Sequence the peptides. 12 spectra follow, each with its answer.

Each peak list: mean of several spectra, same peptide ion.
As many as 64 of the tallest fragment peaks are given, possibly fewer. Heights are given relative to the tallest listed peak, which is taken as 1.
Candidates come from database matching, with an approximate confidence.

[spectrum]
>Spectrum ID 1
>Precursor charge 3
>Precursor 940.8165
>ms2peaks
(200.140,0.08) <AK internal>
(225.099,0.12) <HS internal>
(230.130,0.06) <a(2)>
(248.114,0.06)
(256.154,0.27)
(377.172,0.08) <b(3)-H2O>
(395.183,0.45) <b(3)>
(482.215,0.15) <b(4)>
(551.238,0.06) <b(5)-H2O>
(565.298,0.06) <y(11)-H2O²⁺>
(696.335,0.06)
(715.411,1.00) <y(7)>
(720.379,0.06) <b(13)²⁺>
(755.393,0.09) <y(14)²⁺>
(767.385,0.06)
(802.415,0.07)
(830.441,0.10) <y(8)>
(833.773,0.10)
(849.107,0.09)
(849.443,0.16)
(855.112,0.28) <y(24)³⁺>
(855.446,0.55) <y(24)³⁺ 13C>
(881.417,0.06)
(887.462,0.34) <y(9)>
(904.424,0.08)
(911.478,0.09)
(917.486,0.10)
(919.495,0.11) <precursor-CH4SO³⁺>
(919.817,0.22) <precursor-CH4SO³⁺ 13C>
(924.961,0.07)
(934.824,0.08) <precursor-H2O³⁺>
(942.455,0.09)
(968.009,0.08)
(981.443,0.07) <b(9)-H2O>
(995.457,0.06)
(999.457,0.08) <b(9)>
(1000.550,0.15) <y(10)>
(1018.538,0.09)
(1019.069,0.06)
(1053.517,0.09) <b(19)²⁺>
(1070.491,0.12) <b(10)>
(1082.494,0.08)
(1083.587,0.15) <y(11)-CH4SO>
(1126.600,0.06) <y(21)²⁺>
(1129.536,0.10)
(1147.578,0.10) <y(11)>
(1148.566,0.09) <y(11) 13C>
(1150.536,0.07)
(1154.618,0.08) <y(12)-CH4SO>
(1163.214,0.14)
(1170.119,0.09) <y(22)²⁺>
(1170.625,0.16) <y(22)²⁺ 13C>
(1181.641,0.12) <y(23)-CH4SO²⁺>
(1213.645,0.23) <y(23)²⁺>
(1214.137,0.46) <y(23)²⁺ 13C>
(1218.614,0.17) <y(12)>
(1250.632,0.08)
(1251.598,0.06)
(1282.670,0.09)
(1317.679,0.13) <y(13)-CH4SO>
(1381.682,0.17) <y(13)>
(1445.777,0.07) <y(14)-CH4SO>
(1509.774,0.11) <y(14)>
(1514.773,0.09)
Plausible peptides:
1. AWHSSSETIAKIKYAM[+15.9949]IGDPTGALTR	0.99
PTMs: oxidation on M16; From protein: Alkyl hydroperoxide reductase C (ahpC, P0AE08); Species: Escherichia coli; Order taken from the database: A1-W2, S6-I9, K11-I12, P20-R26

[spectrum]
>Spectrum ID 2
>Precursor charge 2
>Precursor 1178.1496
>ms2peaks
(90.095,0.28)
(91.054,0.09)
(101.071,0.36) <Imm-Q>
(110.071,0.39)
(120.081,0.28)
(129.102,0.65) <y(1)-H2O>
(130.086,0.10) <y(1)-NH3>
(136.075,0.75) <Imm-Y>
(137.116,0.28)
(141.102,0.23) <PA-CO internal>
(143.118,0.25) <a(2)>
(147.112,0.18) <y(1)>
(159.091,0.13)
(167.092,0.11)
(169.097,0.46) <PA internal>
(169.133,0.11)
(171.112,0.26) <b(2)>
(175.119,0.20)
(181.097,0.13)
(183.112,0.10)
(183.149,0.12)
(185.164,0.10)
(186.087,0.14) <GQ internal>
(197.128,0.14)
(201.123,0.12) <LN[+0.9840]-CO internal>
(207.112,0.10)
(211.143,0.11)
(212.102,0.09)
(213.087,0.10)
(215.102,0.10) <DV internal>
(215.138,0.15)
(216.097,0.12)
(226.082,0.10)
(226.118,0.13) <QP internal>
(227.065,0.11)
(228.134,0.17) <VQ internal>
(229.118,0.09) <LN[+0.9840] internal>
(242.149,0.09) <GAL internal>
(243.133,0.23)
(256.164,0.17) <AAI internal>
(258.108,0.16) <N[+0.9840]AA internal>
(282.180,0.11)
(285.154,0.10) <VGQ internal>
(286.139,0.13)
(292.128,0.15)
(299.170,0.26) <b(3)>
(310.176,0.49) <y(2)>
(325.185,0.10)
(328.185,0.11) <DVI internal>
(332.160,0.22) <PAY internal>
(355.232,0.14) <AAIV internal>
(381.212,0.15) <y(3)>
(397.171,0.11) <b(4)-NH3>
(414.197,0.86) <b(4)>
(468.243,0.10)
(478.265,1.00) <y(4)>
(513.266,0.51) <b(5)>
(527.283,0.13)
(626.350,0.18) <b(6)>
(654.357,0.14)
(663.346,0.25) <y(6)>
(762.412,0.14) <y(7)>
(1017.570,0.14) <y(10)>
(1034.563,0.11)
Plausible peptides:
1. AVQDVILKN[+0.9840]GALN[+0.9840]AAIVGQPAYK	0.99
PTMs: deamidation on N9 and deamidation on N13; From protein: Bifunctional aldehyde-alcohol dehydrogenase AdhE (adhE, P0A9Q7); Species: Escherichia coli; Order taken from the database: A1-V2, L7-N13, A14-I16, G18-Q19

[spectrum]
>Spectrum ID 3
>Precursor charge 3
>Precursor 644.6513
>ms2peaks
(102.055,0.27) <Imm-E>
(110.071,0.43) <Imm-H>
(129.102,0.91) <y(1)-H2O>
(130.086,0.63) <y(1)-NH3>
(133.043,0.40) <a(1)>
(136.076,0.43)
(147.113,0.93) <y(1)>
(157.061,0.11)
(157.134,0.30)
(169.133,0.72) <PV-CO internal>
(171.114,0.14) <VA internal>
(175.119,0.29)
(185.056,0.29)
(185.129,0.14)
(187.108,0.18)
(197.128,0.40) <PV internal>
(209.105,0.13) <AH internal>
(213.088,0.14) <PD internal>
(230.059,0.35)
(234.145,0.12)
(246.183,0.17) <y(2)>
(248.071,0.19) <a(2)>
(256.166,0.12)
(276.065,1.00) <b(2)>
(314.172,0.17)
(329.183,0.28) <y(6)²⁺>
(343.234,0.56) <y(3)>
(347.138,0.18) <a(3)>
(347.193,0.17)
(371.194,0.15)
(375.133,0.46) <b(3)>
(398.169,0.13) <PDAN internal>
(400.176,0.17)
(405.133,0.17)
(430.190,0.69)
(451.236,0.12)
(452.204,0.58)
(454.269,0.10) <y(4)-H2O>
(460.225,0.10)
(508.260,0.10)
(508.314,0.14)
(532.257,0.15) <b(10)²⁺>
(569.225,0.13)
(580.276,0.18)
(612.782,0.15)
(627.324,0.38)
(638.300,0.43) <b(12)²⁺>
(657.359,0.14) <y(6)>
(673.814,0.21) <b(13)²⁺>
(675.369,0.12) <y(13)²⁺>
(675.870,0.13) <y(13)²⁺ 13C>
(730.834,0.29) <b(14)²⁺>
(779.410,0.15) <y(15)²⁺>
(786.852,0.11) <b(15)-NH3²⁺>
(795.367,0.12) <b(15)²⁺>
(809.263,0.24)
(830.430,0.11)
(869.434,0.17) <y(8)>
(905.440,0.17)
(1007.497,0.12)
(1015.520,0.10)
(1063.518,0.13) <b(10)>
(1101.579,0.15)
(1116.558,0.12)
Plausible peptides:
1. C[+57.0215]DVAHGRPVAPDANEPVK	0.99
PTMs: carbamidomethylation on C1; From protein: Lipoyl synthase (lipA, P60716); Species: Escherichia coli; Order taken from the database: C1-D2, A4-H5, G6-A10, P11-D12

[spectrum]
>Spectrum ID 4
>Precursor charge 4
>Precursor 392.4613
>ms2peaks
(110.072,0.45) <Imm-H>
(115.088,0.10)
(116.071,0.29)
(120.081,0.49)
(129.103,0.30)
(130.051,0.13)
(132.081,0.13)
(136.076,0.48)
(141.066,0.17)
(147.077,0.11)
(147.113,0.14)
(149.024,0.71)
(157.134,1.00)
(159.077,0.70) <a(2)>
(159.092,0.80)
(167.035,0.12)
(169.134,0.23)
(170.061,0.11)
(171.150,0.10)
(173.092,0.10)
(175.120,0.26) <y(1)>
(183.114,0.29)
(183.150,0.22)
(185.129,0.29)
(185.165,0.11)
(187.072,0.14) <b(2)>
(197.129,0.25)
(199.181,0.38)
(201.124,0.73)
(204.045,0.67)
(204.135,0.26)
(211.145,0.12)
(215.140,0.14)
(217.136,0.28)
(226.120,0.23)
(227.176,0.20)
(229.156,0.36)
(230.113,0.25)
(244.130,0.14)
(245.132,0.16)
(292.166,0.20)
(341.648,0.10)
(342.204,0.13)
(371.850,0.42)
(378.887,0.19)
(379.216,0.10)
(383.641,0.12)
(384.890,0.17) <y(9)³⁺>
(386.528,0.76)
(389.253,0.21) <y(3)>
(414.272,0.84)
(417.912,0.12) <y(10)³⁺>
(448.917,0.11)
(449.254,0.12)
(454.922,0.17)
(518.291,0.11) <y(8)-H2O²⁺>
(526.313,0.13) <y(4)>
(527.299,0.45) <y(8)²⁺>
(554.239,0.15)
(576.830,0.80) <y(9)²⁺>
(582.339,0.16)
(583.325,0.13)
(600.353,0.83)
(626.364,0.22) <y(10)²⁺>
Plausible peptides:
1. DAEVVERLEHTLR	0.99
PTMs: none; Order taken from the database: D1-A2, E6-E9, T11-L12

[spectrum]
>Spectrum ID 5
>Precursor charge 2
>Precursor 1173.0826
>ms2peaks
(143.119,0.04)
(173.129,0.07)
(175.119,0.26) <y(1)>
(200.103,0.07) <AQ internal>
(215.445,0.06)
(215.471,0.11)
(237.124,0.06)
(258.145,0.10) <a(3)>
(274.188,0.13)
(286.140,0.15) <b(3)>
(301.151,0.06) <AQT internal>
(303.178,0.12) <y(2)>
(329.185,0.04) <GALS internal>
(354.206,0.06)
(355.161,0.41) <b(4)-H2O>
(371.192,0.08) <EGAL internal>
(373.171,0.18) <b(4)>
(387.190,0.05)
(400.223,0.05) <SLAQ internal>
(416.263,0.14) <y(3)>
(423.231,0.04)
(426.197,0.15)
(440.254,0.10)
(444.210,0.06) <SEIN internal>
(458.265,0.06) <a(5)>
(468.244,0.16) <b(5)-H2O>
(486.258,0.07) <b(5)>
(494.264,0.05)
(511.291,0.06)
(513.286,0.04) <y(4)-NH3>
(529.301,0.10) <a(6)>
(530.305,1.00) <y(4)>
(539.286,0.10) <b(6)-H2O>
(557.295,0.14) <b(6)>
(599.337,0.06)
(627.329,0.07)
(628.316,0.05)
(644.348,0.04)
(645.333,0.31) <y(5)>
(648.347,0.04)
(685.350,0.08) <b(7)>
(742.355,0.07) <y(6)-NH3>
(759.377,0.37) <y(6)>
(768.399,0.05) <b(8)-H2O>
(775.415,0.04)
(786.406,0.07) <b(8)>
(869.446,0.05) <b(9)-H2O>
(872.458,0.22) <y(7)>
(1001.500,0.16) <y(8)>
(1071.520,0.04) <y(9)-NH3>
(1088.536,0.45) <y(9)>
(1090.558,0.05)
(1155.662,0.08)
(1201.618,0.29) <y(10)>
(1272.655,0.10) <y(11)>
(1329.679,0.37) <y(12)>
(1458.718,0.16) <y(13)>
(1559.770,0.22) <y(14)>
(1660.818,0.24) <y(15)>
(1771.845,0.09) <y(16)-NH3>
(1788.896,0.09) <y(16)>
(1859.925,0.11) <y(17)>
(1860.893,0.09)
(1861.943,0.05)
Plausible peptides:
1. DGISLAQTTEGALSEINN[+0.9840]NLQR	0.85
2. DGISLAQTTEGALSEIN[+0.9840]NNLQR	0.05
3. DGISLAQTTEGALSEINNN[+0.9840]LQR	0.05
PTMs: deamidation on N18; Order taken from the database: D1-I3

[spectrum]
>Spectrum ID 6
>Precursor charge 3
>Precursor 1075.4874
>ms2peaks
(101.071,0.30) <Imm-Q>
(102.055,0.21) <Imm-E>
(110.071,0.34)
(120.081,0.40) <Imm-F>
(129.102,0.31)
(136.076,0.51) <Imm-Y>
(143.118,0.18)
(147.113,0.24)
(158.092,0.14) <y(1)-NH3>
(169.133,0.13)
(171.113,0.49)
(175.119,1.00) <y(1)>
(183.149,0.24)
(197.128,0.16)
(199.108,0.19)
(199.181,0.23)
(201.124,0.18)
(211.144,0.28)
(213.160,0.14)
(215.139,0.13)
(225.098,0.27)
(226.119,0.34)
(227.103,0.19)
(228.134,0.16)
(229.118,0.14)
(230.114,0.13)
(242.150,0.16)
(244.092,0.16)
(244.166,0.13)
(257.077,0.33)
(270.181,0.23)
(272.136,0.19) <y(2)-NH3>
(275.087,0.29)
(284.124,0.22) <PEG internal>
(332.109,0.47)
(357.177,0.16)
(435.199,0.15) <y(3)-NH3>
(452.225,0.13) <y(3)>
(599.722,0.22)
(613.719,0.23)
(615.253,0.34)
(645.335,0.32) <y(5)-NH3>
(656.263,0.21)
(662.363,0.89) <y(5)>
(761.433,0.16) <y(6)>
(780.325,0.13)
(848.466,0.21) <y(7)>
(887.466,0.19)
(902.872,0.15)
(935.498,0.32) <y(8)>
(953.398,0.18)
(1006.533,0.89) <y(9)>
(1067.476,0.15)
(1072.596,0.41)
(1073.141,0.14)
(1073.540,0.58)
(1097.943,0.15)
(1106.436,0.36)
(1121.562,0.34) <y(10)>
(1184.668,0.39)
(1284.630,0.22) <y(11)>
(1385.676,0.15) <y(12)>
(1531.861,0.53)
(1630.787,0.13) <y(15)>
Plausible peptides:
1. CSEGSPEGFNPQLFTSGTTYDASSVPLYNR	0.90
PTMs: none; From protein: Dipeptide-binding protein (dppA, P23847); Species: Escherichia coli; Order taken from the database: C1-T15, S16-T18, P26-L27, Y28-N29

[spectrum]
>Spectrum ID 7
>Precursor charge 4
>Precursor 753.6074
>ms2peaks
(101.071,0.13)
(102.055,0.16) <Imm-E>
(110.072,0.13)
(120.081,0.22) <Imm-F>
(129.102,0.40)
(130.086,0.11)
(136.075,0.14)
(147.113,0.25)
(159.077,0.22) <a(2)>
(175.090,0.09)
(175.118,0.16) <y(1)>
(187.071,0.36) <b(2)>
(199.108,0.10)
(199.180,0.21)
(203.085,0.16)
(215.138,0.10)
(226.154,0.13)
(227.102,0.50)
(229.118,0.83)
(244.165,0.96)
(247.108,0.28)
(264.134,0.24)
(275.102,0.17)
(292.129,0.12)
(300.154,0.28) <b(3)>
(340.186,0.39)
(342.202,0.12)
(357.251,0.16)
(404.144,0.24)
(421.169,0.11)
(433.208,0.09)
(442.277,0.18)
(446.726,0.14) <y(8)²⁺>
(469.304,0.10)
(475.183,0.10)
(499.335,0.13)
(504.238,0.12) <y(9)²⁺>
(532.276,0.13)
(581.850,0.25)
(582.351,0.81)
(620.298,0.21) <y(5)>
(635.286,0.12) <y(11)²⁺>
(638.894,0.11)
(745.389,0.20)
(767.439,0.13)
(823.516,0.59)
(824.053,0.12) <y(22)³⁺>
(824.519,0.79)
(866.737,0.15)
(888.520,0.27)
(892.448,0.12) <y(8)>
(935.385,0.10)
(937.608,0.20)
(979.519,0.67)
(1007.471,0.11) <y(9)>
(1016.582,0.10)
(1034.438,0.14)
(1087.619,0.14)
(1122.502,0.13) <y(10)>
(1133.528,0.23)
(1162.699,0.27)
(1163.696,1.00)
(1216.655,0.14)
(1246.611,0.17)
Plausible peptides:
1. DALLEN[+0.9840]VTVREDGTIDFDDGSKTENTR	0.90
PTMs: deamidation on N6; From protein: Phosphoenolpyruvate carboxykinase (ATP) (pckA, P22259); Species: Escherichia coli; Order taken from the database: D1-A2, L4-E5, N6-D16, G20-K22, T23-T26

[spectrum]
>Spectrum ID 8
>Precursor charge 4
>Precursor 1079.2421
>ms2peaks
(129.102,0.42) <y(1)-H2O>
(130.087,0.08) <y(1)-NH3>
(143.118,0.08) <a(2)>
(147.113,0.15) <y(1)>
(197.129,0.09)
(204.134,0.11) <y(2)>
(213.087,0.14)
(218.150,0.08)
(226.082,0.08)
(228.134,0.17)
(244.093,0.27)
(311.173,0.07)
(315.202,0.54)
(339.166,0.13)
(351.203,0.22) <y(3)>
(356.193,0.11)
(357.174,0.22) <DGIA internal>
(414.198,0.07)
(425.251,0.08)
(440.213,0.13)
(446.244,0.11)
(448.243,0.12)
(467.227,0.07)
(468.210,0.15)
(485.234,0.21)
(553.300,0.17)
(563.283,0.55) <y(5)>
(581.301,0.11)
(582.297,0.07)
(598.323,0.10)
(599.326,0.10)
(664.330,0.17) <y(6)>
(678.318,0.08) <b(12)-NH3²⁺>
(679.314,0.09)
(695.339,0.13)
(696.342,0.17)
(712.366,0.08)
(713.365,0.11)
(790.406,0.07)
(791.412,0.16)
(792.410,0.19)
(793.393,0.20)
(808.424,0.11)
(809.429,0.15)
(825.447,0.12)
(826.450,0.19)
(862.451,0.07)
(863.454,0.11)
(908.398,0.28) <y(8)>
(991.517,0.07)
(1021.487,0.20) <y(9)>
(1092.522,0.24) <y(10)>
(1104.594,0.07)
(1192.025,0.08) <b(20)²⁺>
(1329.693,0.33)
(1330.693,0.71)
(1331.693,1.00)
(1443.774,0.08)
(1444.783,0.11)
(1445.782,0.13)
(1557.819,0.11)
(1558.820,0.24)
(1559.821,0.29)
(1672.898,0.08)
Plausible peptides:
1. AVKPMSEWQLSDNAAYMHYC[+57.0215]PNETIDGIAIDETPN[+0.9840]FGK	0.90
PTMs: carbamidomethylation on C20 and deamidation on N35; Order taken from the database: A1-C20, P21-I28, D31-E32, P34-N35

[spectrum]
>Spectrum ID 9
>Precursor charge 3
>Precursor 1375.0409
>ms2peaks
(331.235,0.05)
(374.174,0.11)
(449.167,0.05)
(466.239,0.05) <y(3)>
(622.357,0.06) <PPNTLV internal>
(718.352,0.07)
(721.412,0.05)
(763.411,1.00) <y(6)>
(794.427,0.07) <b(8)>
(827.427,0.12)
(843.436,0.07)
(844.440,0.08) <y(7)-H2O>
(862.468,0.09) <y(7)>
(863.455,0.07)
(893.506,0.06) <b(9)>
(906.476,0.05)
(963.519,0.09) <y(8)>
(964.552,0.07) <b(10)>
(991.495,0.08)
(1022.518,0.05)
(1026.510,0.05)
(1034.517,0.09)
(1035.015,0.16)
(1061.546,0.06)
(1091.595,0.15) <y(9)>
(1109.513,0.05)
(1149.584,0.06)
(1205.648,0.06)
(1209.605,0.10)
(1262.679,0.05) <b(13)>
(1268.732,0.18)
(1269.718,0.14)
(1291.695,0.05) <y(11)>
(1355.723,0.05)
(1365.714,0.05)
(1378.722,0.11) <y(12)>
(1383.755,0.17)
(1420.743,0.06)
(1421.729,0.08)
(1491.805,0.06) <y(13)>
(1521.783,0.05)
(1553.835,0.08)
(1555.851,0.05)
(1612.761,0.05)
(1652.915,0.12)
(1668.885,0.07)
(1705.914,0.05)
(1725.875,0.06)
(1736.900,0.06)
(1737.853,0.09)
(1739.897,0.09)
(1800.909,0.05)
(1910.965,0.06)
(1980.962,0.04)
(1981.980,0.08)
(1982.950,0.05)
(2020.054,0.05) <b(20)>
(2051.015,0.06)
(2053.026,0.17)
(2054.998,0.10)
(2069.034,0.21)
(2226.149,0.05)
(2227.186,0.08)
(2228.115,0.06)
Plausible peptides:
1. ATPPNTLVVAQGLDDIVSLDPAEAN[+0.9840]ELSSIQTVPSLYQR	0.90
PTMs: deamidation on N25; Order taken from the database: A1-V8, Q11-L13, D14-D20, P21-E26, S29-I30, P34-L36, Y37-R39

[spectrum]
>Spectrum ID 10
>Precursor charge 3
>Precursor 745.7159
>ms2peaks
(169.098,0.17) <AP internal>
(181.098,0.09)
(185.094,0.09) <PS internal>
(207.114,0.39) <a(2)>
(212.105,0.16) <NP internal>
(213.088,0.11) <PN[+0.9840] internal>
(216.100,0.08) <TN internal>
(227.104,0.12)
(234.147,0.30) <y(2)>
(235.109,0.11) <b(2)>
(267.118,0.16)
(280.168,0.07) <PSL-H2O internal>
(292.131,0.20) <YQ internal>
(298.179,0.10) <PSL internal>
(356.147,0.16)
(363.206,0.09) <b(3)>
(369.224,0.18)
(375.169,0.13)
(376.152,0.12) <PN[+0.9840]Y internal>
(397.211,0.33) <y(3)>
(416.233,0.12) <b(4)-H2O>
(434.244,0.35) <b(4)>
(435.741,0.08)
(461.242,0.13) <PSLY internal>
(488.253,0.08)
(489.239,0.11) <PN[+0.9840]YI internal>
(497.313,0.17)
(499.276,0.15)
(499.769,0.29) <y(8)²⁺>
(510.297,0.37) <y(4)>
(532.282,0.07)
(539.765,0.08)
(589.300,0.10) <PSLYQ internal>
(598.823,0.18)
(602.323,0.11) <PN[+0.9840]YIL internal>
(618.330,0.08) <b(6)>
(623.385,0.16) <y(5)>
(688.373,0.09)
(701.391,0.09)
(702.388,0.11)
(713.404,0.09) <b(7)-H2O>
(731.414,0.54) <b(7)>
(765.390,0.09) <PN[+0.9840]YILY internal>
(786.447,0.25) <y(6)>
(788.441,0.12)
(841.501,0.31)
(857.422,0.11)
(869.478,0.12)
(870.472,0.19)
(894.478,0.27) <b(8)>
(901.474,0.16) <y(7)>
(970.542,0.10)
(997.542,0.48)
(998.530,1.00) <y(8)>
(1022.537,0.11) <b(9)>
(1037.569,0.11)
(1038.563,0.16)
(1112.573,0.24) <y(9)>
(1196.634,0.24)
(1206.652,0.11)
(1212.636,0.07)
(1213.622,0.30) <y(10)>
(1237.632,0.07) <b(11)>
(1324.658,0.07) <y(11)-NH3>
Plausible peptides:
1. AYKAPSLYQTNPN[+0.9840]YILYSK	0.90
2. AYKAPSLYQTN[+0.9840]PNYILYSK	0.10
PTMs: deamidation on N13; From protein: Ferrienterobactin receptor (fepA, P05825); Species: Escherichia coli; Order taken from the database: A1-Y2, P5-S6, S18-K19

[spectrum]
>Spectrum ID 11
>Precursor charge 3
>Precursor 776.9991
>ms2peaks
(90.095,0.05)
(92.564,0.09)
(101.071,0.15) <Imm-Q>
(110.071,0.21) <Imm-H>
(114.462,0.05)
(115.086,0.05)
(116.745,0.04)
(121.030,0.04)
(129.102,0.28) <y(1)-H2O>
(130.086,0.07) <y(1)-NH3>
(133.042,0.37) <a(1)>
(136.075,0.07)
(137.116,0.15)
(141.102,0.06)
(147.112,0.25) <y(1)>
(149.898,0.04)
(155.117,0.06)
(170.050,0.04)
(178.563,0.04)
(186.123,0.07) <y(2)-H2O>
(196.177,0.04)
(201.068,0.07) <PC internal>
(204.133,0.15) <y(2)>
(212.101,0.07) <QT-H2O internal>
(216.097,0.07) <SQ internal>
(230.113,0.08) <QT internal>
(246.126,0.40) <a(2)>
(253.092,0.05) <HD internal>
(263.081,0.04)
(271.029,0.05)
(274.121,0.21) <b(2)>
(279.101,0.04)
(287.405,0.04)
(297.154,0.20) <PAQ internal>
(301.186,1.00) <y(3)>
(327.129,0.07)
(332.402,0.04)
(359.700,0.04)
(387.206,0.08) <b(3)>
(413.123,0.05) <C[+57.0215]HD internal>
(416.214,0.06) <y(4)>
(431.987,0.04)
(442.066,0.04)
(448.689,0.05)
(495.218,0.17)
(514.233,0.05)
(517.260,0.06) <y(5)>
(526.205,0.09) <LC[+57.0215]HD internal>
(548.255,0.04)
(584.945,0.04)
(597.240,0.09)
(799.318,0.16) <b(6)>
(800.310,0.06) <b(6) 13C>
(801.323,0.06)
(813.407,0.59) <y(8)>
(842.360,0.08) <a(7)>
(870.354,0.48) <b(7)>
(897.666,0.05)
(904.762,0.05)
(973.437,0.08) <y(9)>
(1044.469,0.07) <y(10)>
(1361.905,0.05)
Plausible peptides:
1. C[+57.0215]LLC[+57.0215]HDAPCSQAC[+57.0215]PAQTDPGK	0.99
PTMs: carbamidomethylation on C1, carbamidomethylation on C4 and carbamidomethylation on C13; From protein: NAD-dependent dihydropyrimidine dehydrogenase subunit PreT (preT, P76440); Species: Escherichia coli; Order taken from the database: C1-L2, C4-D6, P8-Q11, P14-Q16

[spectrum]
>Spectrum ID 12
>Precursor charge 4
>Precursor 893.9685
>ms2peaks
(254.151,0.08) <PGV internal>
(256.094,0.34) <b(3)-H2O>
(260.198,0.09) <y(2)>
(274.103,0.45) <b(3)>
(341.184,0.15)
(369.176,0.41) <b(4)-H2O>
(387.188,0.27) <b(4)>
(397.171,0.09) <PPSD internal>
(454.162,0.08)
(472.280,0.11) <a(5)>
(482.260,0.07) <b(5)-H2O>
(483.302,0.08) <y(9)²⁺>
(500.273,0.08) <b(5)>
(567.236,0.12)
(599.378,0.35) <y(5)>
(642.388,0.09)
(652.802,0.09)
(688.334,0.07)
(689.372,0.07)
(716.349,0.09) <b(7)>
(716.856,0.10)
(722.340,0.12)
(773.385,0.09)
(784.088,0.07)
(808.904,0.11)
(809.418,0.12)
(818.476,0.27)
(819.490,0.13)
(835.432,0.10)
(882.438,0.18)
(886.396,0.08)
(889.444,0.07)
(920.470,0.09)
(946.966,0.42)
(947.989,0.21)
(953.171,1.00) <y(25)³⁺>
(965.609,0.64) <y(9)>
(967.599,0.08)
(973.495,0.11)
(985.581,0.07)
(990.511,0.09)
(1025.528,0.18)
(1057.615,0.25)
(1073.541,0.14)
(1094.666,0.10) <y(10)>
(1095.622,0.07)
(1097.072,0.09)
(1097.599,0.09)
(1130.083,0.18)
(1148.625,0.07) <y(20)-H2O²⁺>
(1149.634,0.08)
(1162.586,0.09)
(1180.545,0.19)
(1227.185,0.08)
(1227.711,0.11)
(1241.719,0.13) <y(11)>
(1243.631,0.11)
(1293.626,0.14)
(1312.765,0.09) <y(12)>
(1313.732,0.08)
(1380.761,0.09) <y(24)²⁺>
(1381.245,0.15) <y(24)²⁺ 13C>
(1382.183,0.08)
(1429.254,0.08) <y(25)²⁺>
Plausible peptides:
1. DGTLISEPPSDFQVDRFDKLAFEPGVIPELLK	0.90
PTMs: none; From protein: Histidine biosynthesis bifunctional protein HisB (hisB, P06987); Species: Escherichia coli; Order taken from the database: D1-T3, S6-E7, P9-L20, P24-I27, P28-L30, L31-K32

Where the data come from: Taxonomy: Escherichia coli. Which fragmentation method? HCD.